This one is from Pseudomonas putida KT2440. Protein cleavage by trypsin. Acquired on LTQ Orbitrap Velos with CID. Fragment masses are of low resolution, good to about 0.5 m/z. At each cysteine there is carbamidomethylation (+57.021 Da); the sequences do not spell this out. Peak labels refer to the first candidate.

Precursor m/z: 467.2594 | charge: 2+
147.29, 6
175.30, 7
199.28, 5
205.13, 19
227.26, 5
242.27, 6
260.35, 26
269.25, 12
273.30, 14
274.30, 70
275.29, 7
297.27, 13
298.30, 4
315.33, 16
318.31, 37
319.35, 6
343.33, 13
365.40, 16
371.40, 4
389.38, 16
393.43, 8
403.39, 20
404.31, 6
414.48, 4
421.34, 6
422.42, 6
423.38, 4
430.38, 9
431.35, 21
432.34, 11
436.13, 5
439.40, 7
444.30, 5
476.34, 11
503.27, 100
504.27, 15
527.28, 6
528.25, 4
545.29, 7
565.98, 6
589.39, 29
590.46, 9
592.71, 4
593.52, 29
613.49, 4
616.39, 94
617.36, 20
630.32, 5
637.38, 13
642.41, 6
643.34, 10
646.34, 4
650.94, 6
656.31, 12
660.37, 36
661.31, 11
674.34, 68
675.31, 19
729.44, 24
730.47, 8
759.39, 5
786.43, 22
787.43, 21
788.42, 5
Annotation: 175.30 -> y1 | 274.30 -> y2 | 389.38 -> y3 | 503.27 -> y4 | 616.39 -> y5 | 729.44 -> y6 | 365.40 -> y6++ | 786.43 -> y7 | 205.13 -> b2 | 318.31 -> b3 | 431.35 -> b4 | 545.29 -> b5 | 660.37 -> b6 | 759.39 -> b7 | 527.28 -> b5-H2O | 642.41 -> b6-H2O | 643.34 -> b6-NH3 | 504.27 -> y4 13C | 617.36 -> y5 13C | 661.31 -> b6 13C | 730.47 -> y6 13C
Leading candidate: FGLLNDVR
Conf.: 0.99
Mods: none
Elemental formula: C42H68N12O12
Theoretical neutral mass: 932.5080 Da
Mass error: -4.0 ppm
Intensity explained: 54%
Protein match: lipopolysaccharide heptosyltransferase II (waaF, Q88QZ3)
Protein's organism: Pseudomonas putida
Measured neutral mass: 932.504 Da